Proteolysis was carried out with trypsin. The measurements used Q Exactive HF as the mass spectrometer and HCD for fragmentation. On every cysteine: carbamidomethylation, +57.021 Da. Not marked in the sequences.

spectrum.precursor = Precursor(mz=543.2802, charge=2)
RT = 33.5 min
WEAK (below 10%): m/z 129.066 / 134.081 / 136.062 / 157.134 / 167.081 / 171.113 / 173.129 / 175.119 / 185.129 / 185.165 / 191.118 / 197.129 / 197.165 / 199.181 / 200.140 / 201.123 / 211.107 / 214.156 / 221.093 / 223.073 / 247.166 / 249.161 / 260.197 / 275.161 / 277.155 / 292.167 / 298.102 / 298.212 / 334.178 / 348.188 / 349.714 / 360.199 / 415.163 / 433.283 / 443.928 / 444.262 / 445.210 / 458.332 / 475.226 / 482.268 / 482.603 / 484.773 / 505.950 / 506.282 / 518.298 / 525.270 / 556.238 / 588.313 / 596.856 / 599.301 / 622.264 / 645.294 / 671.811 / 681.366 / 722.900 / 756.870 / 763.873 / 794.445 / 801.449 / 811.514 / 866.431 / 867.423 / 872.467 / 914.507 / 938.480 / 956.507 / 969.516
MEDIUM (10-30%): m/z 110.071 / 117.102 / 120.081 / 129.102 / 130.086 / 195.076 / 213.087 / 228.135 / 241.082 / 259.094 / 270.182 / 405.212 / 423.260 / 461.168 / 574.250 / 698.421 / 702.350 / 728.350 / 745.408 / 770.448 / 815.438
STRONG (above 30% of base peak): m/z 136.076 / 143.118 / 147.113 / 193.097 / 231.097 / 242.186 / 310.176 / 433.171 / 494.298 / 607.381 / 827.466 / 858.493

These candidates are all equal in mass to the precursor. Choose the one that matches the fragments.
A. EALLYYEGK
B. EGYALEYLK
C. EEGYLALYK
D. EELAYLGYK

Answer: C
The number of matched b and y ions is 2 for A, 4 for B, 9 for C and 5 for D.

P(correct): 99%
Identified fragments:
mz,ion
147.113,y1
310.176,y2
423.260,y3
494.298,y4
607.381,y5
770.448,y6
827.466,y7
956.507,y8
259.094,b2
129.102,y1-H2O
130.086,y1-NH3
292.167,y2-H2O
241.082,b2-H2O
298.102,b3-H2O
461.168,b4-H2O
574.250,b5-H2O
645.294,b6-H2O
231.097,a2
157.134,internal LA-CO
185.129,internal LA
193.097,internal GY-CO
221.093,internal GY
249.161,internal YL-CO
277.155,internal YL
298.212,internal LAL
334.178,internal GYL
405.212,internal GYLA
136.076,imm(Y)